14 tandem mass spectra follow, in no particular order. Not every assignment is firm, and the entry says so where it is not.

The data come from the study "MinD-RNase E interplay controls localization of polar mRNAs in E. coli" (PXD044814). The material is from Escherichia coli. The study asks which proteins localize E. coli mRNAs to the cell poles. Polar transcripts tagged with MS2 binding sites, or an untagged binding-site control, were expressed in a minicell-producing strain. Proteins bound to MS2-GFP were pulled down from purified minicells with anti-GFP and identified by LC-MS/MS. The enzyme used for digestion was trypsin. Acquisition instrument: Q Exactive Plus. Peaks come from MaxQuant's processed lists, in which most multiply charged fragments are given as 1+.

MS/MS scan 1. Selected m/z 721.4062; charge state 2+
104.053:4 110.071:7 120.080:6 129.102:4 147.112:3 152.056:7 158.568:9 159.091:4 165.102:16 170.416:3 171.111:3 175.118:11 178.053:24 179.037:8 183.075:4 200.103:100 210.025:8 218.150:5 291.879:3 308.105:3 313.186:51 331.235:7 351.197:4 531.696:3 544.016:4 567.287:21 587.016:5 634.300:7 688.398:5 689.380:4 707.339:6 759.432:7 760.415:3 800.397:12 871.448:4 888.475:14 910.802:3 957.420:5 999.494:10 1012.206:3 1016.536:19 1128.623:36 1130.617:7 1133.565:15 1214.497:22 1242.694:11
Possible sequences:
* AQIIQQAGN[+0.9840]SVLAK - 0.65
* AQIIQQ[+0.9840]AGNSVLAK - 0.30
Explained peaks (top candidate):
104.053 4 none
110.071 7 none
120.080 6 none
129.102 4 y1-H2O
147.112 3 y1
152.056 7 none
158.568 9 none
159.091 4 none
165.102 16 none
170.416 3 none
171.111 3 none
175.118 11 none
178.053 24 none
179.037 8 none
183.075 4 b2-NH3
200.103 100 b2
210.025 8 none
218.150 5 y2
291.879 3 none
308.105 3 none
313.186 51 b3
331.235 7 y3
351.197 4 none
531.696 3 none
544.016 4 none
567.287 21 none
587.016 5 none
634.300 7 none
688.398 5 none
689.380 4 y7
707.339 6 none
759.432 7 none
760.415 3 y8
800.397 12 none
871.448 4 y9-NH3
888.475 14 y9
910.802 3 none
957.420 5 none
999.494 10 none
1012.206 3 none
1016.536 19 y10
1128.623 36 none
1130.617 7 none
1133.565 15 none
1214.497 22 none
1242.694 11 y12

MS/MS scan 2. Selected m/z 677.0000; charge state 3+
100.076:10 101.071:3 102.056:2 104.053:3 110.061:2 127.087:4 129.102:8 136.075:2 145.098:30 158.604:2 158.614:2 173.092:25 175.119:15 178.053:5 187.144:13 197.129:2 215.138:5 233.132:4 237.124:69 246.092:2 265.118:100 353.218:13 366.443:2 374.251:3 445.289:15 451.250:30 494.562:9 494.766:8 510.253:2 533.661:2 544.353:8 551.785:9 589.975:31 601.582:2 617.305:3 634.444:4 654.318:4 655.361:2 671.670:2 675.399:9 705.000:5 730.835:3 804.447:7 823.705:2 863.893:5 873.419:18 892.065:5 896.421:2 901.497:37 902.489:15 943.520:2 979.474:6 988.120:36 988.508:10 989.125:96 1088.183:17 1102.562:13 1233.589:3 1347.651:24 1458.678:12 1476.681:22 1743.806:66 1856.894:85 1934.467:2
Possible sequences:
* ATID[-18.0106]GLENMNSPEMVAAKR - 0.65
* ATIDGLE[-18.0106]NMNSPEMVAAKR - 0.20
Explained peaks (top candidate):
100.076 10 none
101.071 3 none
102.056 2 immonium E
104.053 3 immonium M
110.061 2 none
127.087 4 none
129.102 8 none
136.075 2 none
145.098 30 a2
158.604 2 none
158.614 2 none
173.092 25 b2
175.119 15 y1
178.053 5 none
187.144 13 internal TI-CO
197.129 2 internal TI-H2O
215.138 5 internal TI
233.132 4 none
237.124 69 none
246.092 2 internal NM
265.118 100 none
353.218 13 none
366.443 2 none
374.251 3 y3
445.289 15 y4
451.250 30 y8^2
494.562 9 none
494.766 8 y9^2
510.253 2 none
533.661 2 none
544.353 8 y5
551.785 9 y10^2
589.975 31 none
601.582 2 none
617.305 3 y11^2
634.444 4 none
654.318 4 none
655.361 2 none
671.670 2 none
675.399 9 y6
705.000 5 none
730.835 3 none
804.447 7 y7
823.705 2 none
863.893 5 y16-NH3^2
873.419 18 none
892.065 5 none
896.421 2 none
901.497 37 y8
902.489 15 none
943.520 2 none
979.474 6 y18^2
988.120 36 none
988.508 10 y9
989.125 96 none
1088.183 17 none
1102.562 13 y10
1233.589 3 y11
1347.651 24 y12
1458.678 12 y13-H2O
1476.681 22 y13
1743.806 66 y16
1856.894 85 y17
1934.467 2 none

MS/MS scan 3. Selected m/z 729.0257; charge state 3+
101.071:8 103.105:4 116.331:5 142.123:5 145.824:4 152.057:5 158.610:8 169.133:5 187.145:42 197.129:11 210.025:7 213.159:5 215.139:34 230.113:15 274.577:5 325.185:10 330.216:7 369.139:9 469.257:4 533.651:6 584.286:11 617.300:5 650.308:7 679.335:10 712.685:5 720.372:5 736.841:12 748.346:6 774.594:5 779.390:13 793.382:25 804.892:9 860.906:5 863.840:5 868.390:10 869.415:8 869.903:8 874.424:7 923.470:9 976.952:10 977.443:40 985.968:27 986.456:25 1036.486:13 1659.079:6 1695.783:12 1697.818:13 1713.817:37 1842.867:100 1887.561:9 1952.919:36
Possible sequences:
* LTQEQLDNFRQEVHGNGLS - 0.90
Explained peaks:
101.071 8 immonium Q
103.105 4 none
116.331 5 none
142.123 5 none
145.824 4 none
152.057 5 none
158.610 8 none
169.133 5 none
187.145 42 a2
197.129 11 b2-H2O
210.025 7 none
213.159 5 none
215.139 34 b2
230.113 15 internal TQ
274.577 5 none
325.185 10 b3-H2O
330.216 7 none
369.139 9 none
469.257 4 none
533.651 6 none
584.286 11 y6
617.300 5 none
650.308 7 none
679.335 10 y12^2
712.685 5 none
720.372 5 none
736.841 12 y13^2
748.346 6 none
774.594 5 none
779.390 13 none
793.382 25 y14^2
804.892 9 none
860.906 5 none
863.840 5 none
868.390 10 none
869.415 8 none
869.903 8 none
874.424 7 none
923.470 9 none
976.952 10 y17-H2O^2
977.443 40 y17-NH3^2
985.968 27 y17^2
986.456 25 none
1036.486 13 y18^2
1659.079 6 none
1695.783 12 none
1697.818 13 none
1713.817 37 y15
1842.867 100 y16
1887.561 9 none
1952.919 36 y17-H2O

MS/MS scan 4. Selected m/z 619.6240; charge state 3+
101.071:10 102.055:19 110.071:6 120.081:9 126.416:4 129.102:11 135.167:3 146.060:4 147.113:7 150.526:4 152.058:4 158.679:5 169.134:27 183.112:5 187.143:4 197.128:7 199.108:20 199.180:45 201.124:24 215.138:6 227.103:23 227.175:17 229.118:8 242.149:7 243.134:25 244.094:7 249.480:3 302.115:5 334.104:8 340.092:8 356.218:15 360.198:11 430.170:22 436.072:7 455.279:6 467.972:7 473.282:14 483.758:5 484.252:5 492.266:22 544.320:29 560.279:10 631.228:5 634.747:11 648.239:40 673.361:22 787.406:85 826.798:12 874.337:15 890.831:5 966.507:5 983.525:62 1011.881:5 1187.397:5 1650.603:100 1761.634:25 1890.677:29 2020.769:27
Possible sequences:
* W[+31.9898]DWQPEPVNEALNAR - 0.50
* WDW[+31.9898]QPEPVNEALNAR - 0.35
Explained peaks (top candidate):
101.071 10 immonium Q
102.055 19 immonium E
110.071 6 none
120.081 9 none
126.416 4 none
129.102 11 none
135.167 3 none
146.060 4 none
147.113 7 none
150.526 4 none
152.058 4 none
158.679 5 none
169.134 27 none
183.112 5 none
187.143 4 none
197.128 7 none
199.108 20 none
199.180 45 none
201.124 24 none
215.138 6 none
227.103 23 none
227.175 17 none
229.118 8 none
242.149 7 none
243.134 25 none
244.094 7 none
249.480 3 none
302.115 5 none
334.104 8 b2
340.092 8 none
356.218 15 none
360.198 11 y3
430.170 22 internal DWQ
436.072 7 none
455.279 6 none
467.972 7 none
473.282 14 y4
483.758 5 y9-NH3^2
484.252 5 none
492.266 22 y9^2
544.320 29 y5
560.279 10 none
631.228 5 none
634.747 11 none
648.239 40 b4
673.361 22 y6
787.406 85 y7
826.798 12 none
874.337 15 b6
890.831 5 none
966.507 5 y9-NH3
983.525 62 y9
1011.881 5 none
1187.397 5 none
1650.603 100 none
1761.634 25 none
1890.677 29 none
2020.769 27 none

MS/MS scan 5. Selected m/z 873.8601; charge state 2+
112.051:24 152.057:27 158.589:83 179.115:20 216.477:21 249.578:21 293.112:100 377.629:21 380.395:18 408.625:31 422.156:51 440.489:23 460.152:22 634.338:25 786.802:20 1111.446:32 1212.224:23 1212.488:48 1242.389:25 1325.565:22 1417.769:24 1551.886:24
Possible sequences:
* YEEITAS[-18.0106]C[+57.0215]SC[+57.0215]GNVM[+15.9949]K - 0.20
* YEEITASC[+57.0215]S[-18.0106]C[+57.0215]GNVM[+15.9949]K - 0.20
Explained peaks (top candidate):
112.051 24 none
152.057 27 none
158.589 83 none
179.115 20 none
216.477 21 none
249.578 21 none
293.112 100 b2
377.629 21 none
380.395 18 none
408.625 31 none
422.156 51 b3
440.489 23 none
460.152 22 none
634.338 25 none
786.802 20 none
1111.446 32 y10
1212.224 23 none
1212.488 48 y11
1242.389 25 none
1325.565 22 y12
1417.769 24 none
1551.886 24 none

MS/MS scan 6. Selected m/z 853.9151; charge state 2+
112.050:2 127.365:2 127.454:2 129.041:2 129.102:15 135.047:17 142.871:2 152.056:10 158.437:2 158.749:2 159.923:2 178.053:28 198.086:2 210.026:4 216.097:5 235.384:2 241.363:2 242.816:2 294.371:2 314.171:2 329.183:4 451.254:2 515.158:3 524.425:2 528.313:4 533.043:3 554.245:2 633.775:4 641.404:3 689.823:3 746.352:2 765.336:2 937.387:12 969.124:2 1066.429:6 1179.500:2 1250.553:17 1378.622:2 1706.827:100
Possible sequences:
* GSALKALEGDAEW[+31.9898]EAK - 0.35
Explained peaks:
112.050 2 none
127.365 2 none
127.454 2 none
129.041 2 none
129.102 15 y1-H2O
135.047 17 none
142.871 2 none
152.056 10 none
158.437 2 none
158.749 2 none
159.923 2 none
178.053 28 none
198.086 2 b3-H2O
210.026 4 none
216.097 5 b3
235.384 2 none
241.363 2 none
242.816 2 none
294.371 2 none
314.171 2 internal ALE
329.183 4 b4
451.254 2 none
515.158 3 none
524.425 2 none
528.313 4 b6
533.043 3 none
554.245 2 none
633.775 4 none
641.404 3 b7
689.823 3 y12^2
746.352 2 none
765.336 2 y6
937.387 12 y8
969.124 2 none
1066.429 6 y9
1179.500 2 y10
1250.553 17 y11
1378.622 2 y12
1706.827 100 parent

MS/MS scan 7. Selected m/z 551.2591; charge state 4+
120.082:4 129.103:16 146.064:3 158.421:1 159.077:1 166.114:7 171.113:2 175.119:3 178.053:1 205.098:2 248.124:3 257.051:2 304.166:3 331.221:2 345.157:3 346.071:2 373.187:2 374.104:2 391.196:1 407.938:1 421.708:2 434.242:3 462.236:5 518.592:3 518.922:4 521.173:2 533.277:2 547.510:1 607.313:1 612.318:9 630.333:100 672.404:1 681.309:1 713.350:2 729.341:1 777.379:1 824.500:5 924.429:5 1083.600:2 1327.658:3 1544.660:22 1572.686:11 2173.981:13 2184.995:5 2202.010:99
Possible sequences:
* M[+15.9949]D[-18.0106]EFKPEDELKPDPSDRR - 0.55
* M[+15.9949]DE[-18.0106]FKPEDELKPDPSDRR - 0.30
Explained peaks (top candidate):
120.082 4 immonium F
129.103 16 none
146.064 3 none
158.421 1 none
159.077 1 none
166.114 7 y2^2
171.113 2 none
175.119 3 y1
178.053 1 none
205.098 2 none
248.124 3 none
257.051 2 none
304.166 3 none
331.221 2 y2
345.157 3 none
346.071 2 none
373.187 2 y6^2
374.104 2 b3
391.196 1 none
407.938 1 none
421.708 2 y7^2
434.242 3 none
462.236 5 none
518.592 3 y13^3
518.922 4 y13^3 iso1
521.173 2 b4
533.277 2 y4
547.510 1 none
607.313 1 none
612.318 9 y5-H2O
630.333 100 y5
672.404 1 none
681.309 1 none
713.350 2 none
729.341 1 b12^2
777.379 1 y13^2
824.500 5 none
924.429 5 none
1083.600 2 y9
1327.658 3 y11
1544.660 22 none
1572.686 11 b13
2173.981 13 none
2184.995 5 none
2202.010 99 parent

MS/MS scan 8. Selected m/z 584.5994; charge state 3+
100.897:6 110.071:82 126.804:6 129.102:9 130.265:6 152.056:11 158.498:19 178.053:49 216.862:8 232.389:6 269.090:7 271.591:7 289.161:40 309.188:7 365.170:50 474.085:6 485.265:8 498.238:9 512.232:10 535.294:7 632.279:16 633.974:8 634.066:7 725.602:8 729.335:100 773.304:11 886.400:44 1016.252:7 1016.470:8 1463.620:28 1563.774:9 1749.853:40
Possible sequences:
* M[+15.9949]EAINES[-18.0106]LHPPMDNR - 0.15
* M[+15.9949]EAINE[-18.0106]SLHPPMDNR - 0.15
* M[+15.9949]E[-18.0106]AINESLHPPMDNR - 0.10
Explained peaks (top candidate):
100.897 6 none
110.071 82 immonium H
126.804 6 none
129.102 9 none
130.265 6 none
152.056 11 none
158.498 19 none
178.053 49 none
216.862 8 none
232.389 6 none
269.090 7 none
271.591 7 none
289.161 40 y2
309.188 7 none
365.170 50 y6^2
474.085 6 none
485.265 8 none
498.238 9 none
512.232 10 b9^2
535.294 7 none
632.279 16 y5
633.974 8 none
634.066 7 none
725.602 8 none
729.335 100 y6
773.304 11 b7
886.400 44 b8
1016.252 7 none
1016.470 8 none
1463.620 28 b13
1563.774 9 none
1749.853 40 none

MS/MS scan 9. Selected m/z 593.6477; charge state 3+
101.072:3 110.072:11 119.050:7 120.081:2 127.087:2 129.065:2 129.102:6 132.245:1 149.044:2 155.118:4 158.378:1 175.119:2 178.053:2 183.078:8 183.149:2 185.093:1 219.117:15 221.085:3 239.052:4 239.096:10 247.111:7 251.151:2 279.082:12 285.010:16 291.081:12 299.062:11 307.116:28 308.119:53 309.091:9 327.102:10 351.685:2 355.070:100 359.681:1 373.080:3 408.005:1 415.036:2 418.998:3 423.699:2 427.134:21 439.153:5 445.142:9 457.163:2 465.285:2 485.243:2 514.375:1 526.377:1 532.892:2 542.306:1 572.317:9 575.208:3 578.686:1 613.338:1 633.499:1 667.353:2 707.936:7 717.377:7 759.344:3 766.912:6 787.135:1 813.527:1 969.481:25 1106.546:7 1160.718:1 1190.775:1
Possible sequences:
* M[+15.9949]VVTLIHPIAMD[-18.0106]DGLR - 0.20
* M[+15.9949]VVTLIHPIAMDD[-18.0106]GLR - 0.20
Explained peaks (top candidate):
101.072 3 none
110.072 11 immonium H
119.050 7 none
120.081 2 none
127.087 2 none
129.065 2 none
129.102 6 none
132.245 1 none
149.044 2 none
155.118 4 none
158.378 1 none
175.119 2 y1
178.053 2 none
183.078 8 none
183.149 2 none
185.093 1 none
219.117 15 a2
221.085 3 none
239.052 4 none
239.096 10 none
247.111 7 b2
251.151 2 none
279.082 12 none
285.010 16 none
291.081 12 none
299.062 11 none
307.116 28 none
308.119 53 none
309.091 9 none
327.102 10 none
351.685 2 none
355.070 100 none
359.681 1 none
373.080 3 none
408.005 1 none
415.036 2 none
418.998 3 none
423.699 2 none
427.134 21 none
439.153 5 none
445.142 9 none
457.163 2 none
465.285 2 none
485.243 2 y9^2
514.375 1 none
526.377 1 none
532.892 2 none
542.306 1 b5-H2O
572.317 9 parent-CH4SO^3
575.208 3 none
578.686 1 none
613.338 1 none
633.499 1 none
667.353 2 none
707.936 7 none
717.377 7 y13^2
759.344 3 y7
766.912 6 y14^2
787.135 1 none
813.527 1 none
969.481 25 y9
1106.546 7 y10
1160.718 1 none
1190.775 1 none

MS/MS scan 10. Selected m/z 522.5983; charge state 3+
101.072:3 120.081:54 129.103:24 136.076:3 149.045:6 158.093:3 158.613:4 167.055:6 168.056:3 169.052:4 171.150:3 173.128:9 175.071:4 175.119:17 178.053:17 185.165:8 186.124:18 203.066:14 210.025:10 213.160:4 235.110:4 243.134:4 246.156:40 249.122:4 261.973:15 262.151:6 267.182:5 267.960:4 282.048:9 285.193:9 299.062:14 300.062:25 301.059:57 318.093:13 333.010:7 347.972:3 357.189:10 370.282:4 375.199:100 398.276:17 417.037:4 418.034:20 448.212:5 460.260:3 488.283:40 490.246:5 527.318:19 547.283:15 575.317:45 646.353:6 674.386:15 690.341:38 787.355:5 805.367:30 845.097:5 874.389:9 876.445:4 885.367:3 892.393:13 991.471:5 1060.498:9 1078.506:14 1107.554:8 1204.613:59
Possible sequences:
* GKVIEFSDDSIEAR - 0.99
Explained peaks:
101.072 3 none
120.081 54 immonium F
129.103 24 none
136.076 3 none
149.045 6 none
158.093 3 y1-NH3
158.613 4 none
167.055 6 none
168.056 3 none
169.052 4 none
171.150 3 none
173.128 9 none
175.071 4 internal SD-CO
175.119 17 y1
178.053 17 none
185.165 8 internal VI-CO
186.124 18 b2
203.066 14 internal SD
210.025 10 none
213.160 4 internal VI
235.110 4 internal FS
243.134 4 internal IE
246.156 40 y2
249.122 4 none
261.973 15 none
262.151 6 none
267.182 5 b3-H2O
267.960 4 none
282.048 9 none
285.193 9 b3
299.062 14 none
300.062 25 none
301.059 57 none
318.093 13 internal SDD
333.010 7 none
347.972 3 none
357.189 10 y3-H2O
370.282 4 a4
375.199 100 y3
398.276 17 b4
417.037 4 none
418.034 20 none
448.212 5 none
460.260 3 none
488.283 40 y4
490.246 5 none
527.318 19 b5
547.283 15 none
575.317 45 y5
646.353 6 none
674.386 15 b6
690.341 38 y6
787.355 5 y7-H2O
805.367 30 y7
845.097 5 none
874.389 9 y8-H2O
876.445 4 b8
885.367 3 none
892.393 13 y8
991.471 5 b9
1060.498 9 b10-H2O
1078.506 14 b10
1107.554 8 none
1204.613 59 none

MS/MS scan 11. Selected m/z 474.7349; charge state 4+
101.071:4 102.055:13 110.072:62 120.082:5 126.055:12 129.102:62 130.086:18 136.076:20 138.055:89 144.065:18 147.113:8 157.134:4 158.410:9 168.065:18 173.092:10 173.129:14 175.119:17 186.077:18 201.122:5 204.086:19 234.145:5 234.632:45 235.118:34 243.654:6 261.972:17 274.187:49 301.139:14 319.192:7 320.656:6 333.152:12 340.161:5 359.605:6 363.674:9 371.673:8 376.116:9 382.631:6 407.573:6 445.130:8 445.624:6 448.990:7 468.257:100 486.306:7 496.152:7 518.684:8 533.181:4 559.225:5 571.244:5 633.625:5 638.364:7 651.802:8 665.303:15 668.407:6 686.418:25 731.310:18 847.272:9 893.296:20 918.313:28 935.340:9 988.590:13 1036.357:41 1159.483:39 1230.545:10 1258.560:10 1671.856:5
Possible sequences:
* M[+15.9949]TDEAGED[-18.0106]AKLVAVPHSK - 0.10
* M[+15.9949]TD[-18.0106]EAGEDAKLVAVPHSK - 0.10
* M[+15.9949]T[-18.0106]DEAGEDAKLVAVPHSK - 0.05
* M[+15.9949]TDEAGE[-18.0106]DAKLVAVPHSK - 0.05
Explained peaks (top candidate):
101.071 4 none
102.055 13 immonium E
110.072 62 immonium H
120.082 5 none
126.055 12 none
129.102 62 y1-H2O
130.086 18 y1-NH3
136.076 20 none
138.055 89 none
144.065 18 none
147.113 8 y1
157.134 4 none
158.410 9 none
168.065 18 none
173.092 10 none
173.129 14 none
175.119 17 none
186.077 18 none
201.122 5 none
204.086 19 none
234.145 5 y2
234.632 45 y4^2
235.118 34 none
243.654 6 none
261.972 17 none
274.187 49 none
301.139 14 none
319.192 7 none
320.656 6 none
333.152 12 none
340.161 5 none
359.605 6 none
363.674 9 none
371.673 8 none
376.116 9 none
382.631 6 none
407.573 6 none
445.130 8 none
445.624 6 none
448.990 7 none
468.257 100 y4
486.306 7 none
496.152 7 none
518.684 8 none
533.181 4 none
559.225 5 none
571.244 5 b11-H2O^2
633.625 5 none
638.364 7 y6
651.802 8 none
665.303 15 b13^2
668.407 6 none
686.418 25 none
731.310 18 none
847.272 9 b8
893.296 20 none
918.313 28 b9
935.340 9 none
988.590 13 none
1036.357 41 none
1159.483 39 b11
1230.545 10 none
1258.560 10 b12
1671.856 5 none

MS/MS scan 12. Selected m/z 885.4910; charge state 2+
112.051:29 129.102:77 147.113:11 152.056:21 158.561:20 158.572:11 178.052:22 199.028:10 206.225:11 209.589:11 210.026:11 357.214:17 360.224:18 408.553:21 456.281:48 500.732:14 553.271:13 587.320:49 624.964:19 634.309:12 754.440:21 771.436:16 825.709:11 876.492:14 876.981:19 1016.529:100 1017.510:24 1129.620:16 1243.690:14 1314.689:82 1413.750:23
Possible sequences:
* LDKVANLGSLGDQVNVK - 0.90
Explained peaks:
112.051 29 none
129.102 77 y1-H2O
147.113 11 y1
152.056 21 none
158.561 20 none
158.572 11 none
178.052 22 none
199.028 10 none
206.225 11 none
209.589 11 none
210.026 11 none
357.214 17 b3
360.224 18 y3
408.553 21 none
456.281 48 b4
500.732 14 none
553.271 13 none
587.320 49 none
624.964 19 none
634.309 12 none
754.440 21 b7
771.436 16 y15^2
825.709 11 none
876.492 14 parent-H2O^2
876.981 19 parent-NH3^2
1016.529 100 y10
1017.510 24 none
1129.620 16 y11
1243.690 14 none
1314.689 82 y13
1413.750 23 y14

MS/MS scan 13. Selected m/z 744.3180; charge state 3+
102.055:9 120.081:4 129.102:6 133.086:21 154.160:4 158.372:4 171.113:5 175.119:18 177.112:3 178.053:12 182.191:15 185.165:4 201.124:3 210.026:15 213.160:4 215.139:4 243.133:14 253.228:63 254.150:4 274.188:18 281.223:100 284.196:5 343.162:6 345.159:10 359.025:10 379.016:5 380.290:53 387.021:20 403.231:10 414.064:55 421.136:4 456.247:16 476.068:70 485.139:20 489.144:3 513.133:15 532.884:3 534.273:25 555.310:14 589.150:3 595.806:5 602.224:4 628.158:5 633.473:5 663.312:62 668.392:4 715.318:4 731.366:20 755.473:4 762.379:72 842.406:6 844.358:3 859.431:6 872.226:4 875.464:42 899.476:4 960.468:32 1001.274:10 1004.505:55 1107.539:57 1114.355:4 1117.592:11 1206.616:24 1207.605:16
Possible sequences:
* C[+47.9847]DM[+15.9949]VDDEELLELVEMEVR - 0.90
Explained peaks:
102.055 9 immonium E
120.081 4 none
129.102 6 none
133.086 21 none
154.160 4 none
158.372 4 none
171.113 5 none
175.119 18 y1
177.112 3 none
178.053 12 none
182.191 15 none
185.165 4 none
201.124 3 none
210.026 15 none
213.160 4 none
215.139 4 none
243.133 14 none
253.228 63 none
254.150 4 none
274.188 18 y2
281.223 100 none
284.196 5 none
343.162 6 none
345.159 10 none
359.025 10 none
379.016 5 none
380.290 53 none
387.021 20 none
403.231 10 y3
414.064 55 b3
421.136 4 none
456.247 16 none
476.068 70 none
485.139 20 a4
489.144 3 internal DDEE
513.133 15 b4
532.884 3 none
534.273 25 y4
555.310 14 none
589.150 3 none
595.806 5 none
602.224 4 none
628.158 5 b5
633.473 5 none
663.312 62 y5
668.392 4 none
715.318 4 none
731.366 20 none
755.473 4 none
762.379 72 y6
842.406 6 none
844.358 3 none
859.431 6 none
872.226 4 b7
875.464 42 y7
899.476 4 none
960.468 32 none
1001.274 10 b8
1004.505 55 y8
1107.539 57 none
1114.355 4 b9
1117.592 11 y9
1206.616 24 none
1207.605 16 none

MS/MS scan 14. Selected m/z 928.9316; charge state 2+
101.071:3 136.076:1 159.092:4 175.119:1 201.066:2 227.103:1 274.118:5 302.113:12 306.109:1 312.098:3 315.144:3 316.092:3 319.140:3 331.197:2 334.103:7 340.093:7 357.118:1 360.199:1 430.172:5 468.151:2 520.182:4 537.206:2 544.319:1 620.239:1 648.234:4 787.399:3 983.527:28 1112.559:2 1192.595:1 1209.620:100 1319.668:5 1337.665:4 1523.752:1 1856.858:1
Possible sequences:
* W[+31.9898]DWQPEPVNEALNAR - 0.85
Explained peaks:
101.071 3 immonium Q
136.076 1 none
159.092 4 immonium W
175.119 1 y1
201.066 2 none
227.103 1 internal PE
274.118 5 internal DW-CO
302.113 12 internal DW
306.109 1 a2
312.098 3 none
315.144 3 internal WQ
316.092 3 b2-H2O
319.140 3 none
331.197 2 none
334.103 7 b2
340.093 7 none
357.118 1 none
360.199 1 y3
430.172 5 internal DWQ
468.151 2 none
520.182 4 b3
537.206 2 none
544.319 1 y5
620.239 1 none
648.234 4 b4
787.399 3 y7
983.527 28 y9
1112.559 2 y10
1192.595 1 y11-NH3
1209.620 100 y11
1319.668 5 y12-H2O
1337.665 4 y12
1523.752 1 y13
1856.858 1 parent